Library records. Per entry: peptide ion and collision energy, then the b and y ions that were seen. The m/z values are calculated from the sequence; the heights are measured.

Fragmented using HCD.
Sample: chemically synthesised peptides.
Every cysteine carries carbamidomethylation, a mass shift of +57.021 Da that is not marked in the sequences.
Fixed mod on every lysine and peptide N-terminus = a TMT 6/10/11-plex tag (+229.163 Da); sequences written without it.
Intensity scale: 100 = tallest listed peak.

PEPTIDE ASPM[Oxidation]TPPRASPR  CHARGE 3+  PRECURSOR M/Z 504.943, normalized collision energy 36
[175.119]=19 <y1>;
[272.172]=4 <y2>;
[301.207]=12 <b1>;
[342.201]=4 <y6^2>;
[359.204]=4 <y3>;
[388.239]=44 <b2>;
[390.727]=100 <y7^2>;
[430.241]=12 <y4>;
[441.251]=10 <y8^2>;
[563.295]=4 <y10^2>;
[586.342]=4 <y5>;
[606.811]=4 <y11^2>;
[621.329]=6 <b10^2>;
[632.328]=12 <b4>;
[669.856]=2 <b11^2>;
[683.395]=4 <y6>;
[733.375]=8 <b5>;
[780.448]=6 <y7>

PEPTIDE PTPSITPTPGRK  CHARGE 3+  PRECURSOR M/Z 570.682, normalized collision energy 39
[327.223]=3 <b1>;
[343.729]=17 <y4^2>;
[376.276]=43 <y1>;
[428.271]=38 <b2>;
[442.779]=26 <y6^2>;
[493.303]=12 <y7^2>;
[593.361]=7 <y9^2>;
[612.355]=41 <b4>;
[641.888]=100 <y10^2>;
[667.885]=5 <b11^2>;
[686.451]=14 <y4>;
[692.411]=14 <y11^2>;
[725.440]=36 <b5>;
[826.487]=29 <b6>;
[884.552]=34 <y6>;
[985.599]=14 <y7>;
[1024.588]=5 <b8>;
[1185.715]=5 <y9>;
[1282.768]=17 <y10>

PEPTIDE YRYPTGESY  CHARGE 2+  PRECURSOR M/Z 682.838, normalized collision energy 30
[182.081]=64 <y1>;
[269.113]=86 <y2>;
[393.234]=12 <b1>;
[455.753]=13 <b5^2>;
[484.264]=11 <b6^2>;
[548.785]=100 <b7^2>;
[592.301]=74 <b8^2>;
[653.278]=29 <y6>;
[712.398]=8 <b3>;
[816.341]=9 <y7>;
[1096.562]=16 <b7>

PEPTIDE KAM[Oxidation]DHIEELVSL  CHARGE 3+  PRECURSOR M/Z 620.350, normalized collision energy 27
[132.102]=11 <y1>;
[219.134]=57 <y2>;
[318.202]=4 <y3>;
[460.767]=6 <b4^2>;
[529.297]=19 <b5^2>;
[585.839]=17 <b6^2>;
[650.360]=17 <b7^2>;
[714.881]=100 <b8^2>;
[771.424]=98 <b9^2>;
[820.958]=35 <b10^2>;
[864.474]=4 <b11^2>;
[920.528]=2 <b4>

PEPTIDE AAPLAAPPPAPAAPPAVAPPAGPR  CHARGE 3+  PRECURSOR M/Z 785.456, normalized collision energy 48
[175.119]=4 <y1>;
[272.172]=3 <y2>;
[297.672]=2 <y6^2>;
[301.207]=47 <b1>;
[329.193]=5 <y3>;
[372.244]=100 <b2>;
[400.230]=2 <y4>;
[418.243]=2 <y9^2>;
[466.769]=2 <y10^2>;
[469.297]=16 <b3>;
[497.283]=8 <y5>;
[515.296]=3 <y11^2>;
[582.381]=73 <b4>;
[594.336]=40 <y6>;
[653.418]=85 <b5>;
[665.373]=20 <y7>;
[724.456]=49 <b6>;
[764.441]=14 <y8>;
[821.508]=1 <b7>;
[835.478]=13 <y9>;
[932.531]=20 <y10>;
[1029.584]=27 <y11>;
[1100.621]=3 <y12>;
[1268.711]=7 <y14>;
[1436.801]=3 <y16>

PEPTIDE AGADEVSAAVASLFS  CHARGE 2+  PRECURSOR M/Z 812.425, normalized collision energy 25
[253.118]=47 <y2>;
[453.234]=13 <y4>;
[524.271]=13 <y5>;
[772.404]=40 <b6>;
[859.436]=13 <b7>;
[930.473]=27 <b8>;
[1001.510]=100 <b9>;
[1100.578]=47 <b10>;
[1171.616]=40 <b11>;
[1258.648]=20 <b12>

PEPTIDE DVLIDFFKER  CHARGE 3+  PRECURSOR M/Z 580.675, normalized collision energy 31
[175.119]=15 <y1>;
[345.197]=4 <b1>;
[404.748]=1 <y4^2>;
[444.266]=4 <b2>;
[478.282]=100 <y5^2>;
[535.795]=2 <y6^2>;
[557.350]=8 <b3>;
[648.879]=2 <y8^2>;
[670.434]=3 <b4>;
[698.414]=5 <y9^2>;
[718.931]=4 <b8^2>;
[783.453]=18 <b9^2>;
[785.461]=43 <b5>;
[932.529]=2 <b6>

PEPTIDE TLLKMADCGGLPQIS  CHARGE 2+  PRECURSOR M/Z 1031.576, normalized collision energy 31
[331.218]=2 <b1>;
[347.193]=2 <y3>;
[444.245]=47 <y4>;
[444.302]=2 <b2>;
[557.386]=2 <b3>;
[616.378]=18 <b7^2>;
[696.393]=3 <b8^2>;
[724.904]=5 <b9^2>;
[753.415]=37 <b10^2>;
[809.957]=100 <b11^2>;
[858.483]=5 <b12^2>;
[914.644]=4 <b4>;
[922.512]=55 <b13^2>;
[979.054]=21 <b14^2>;
[1045.684]=3 <b5>;
[1116.722]=3 <b6>;
[1231.748]=7 <b7>;
[1391.779]=2 <b8>;
[1448.801]=1 <b9>;
[1505.822]=6 <b10>;
[1618.906]=13 <b11>

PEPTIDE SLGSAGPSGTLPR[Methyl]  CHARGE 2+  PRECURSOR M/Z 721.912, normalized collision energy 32
[189.135]=33 <y1>;
[286.187]=38 <y2>;
[317.202]=100 <b1>;
[399.271]=10 <y3>;
[430.286]=62 <b2>;
[487.308]=35 <b3>;
[557.341]=12 <y5>;
[574.340]=46 <b4>;
[644.373]=5 <y6>;
[645.377]=59 <b5>;
[702.398]=61 <b6>;
[741.425]=26 <y7>;
[798.447]=49 <y8>;
[799.451]=24 <b7>;
[869.484]=20 <y9>;
[886.483]=10 <b8>;
[956.516]=18 <y10>;
[1013.537]=48 <y11>;
[1044.552]=37 <b10>;
[1126.621]=26 <y12>;
[1157.636]=49 <b11>;
[1254.689]=7 <b12>

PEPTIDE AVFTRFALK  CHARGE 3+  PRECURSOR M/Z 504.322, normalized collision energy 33
[301.207]=16 <b1>;
[376.276]=100 <y1>;
[400.276]=31 <b2>;
[402.750]=69 <b5^2>;
[489.360]=69 <y2>;
[511.803]=13 <b7^2>;
[547.344]=44 <b3>;
[556.345]=17 <y7^2>;
[560.397]=68 <y3>;
[568.345]=15 <b8^2>;
[605.879]=33 <y8^2>;
[648.392]=34 <b4>;
[707.465]=58 <y4>

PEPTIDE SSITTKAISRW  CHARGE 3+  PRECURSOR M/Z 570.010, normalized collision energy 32
[205.097]=11 <y1>;
[317.202]=12 <b1>;
[404.234]=8 <b2>;
[448.230]=6 <y3>;
[495.308]=4 <y6^2>;
[517.318]=17 <b3>;
[538.839]=59 <b6^2>;
[545.832]=7 <y7^2>;
[561.314]=9 <y4>;
[574.358]=100 <b7^2>;
[596.356]=21 <y8^2>;
[618.366]=9 <b4>;
[630.900]=79 <b8^2>;
[632.352]=10 <y5>;
[652.898]=16 <y9^2>;
[674.416]=49 <b9^2>;
[696.414]=29 <y10^2>;
[719.414]=3 <b5>

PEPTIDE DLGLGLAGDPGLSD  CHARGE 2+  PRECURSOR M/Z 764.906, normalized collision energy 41
[134.045]=5 <y1>;
[221.077]=24 <y2>;
[334.161]=3 <y3>;
[345.197]=46 <b1>;
[391.182]=1 <y4>;
[458.281]=23 <b2>;
[488.235]=22 <y5>;
[515.303]=50 <b3>;
[628.387]=33 <b4>;
[685.408]=100 <b5>;
[798.492]=37 <b6>;
[869.529]=16 <b7>;
[926.551]=8 <b8>;
[1041.578]=31 <b9>;
[1195.652]=3 <b11>